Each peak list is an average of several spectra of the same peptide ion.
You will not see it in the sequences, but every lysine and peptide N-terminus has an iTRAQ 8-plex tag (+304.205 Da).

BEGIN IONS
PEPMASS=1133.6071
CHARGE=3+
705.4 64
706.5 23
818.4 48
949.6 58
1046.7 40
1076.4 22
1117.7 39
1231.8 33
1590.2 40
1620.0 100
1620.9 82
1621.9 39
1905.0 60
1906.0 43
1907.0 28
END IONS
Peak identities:
ion	m/z
b13	1620.0
b13+i	1620.9
b4	705.4
b16	1905.0
b6	949.6
b5	818.4
b16+i	1906.0
y3	1046.7
b4+i	706.5
y13²⁺	1076.4
Rank 1: GIDDIMVSLAANDGIDWFDYKK, 0.90
Mods: only the fixed ones; Formula: C133[13C]21H240N35[15N]3O45S; Explained intensity: 75%; Cleavages seen: 7 of 21; Species: Arabidopsis thaliana

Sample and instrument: The sample comes from Arabidopsis thaliana. Fragmentation method: CID. Fragment masses are of low resolution, good to about 0.5 m/z.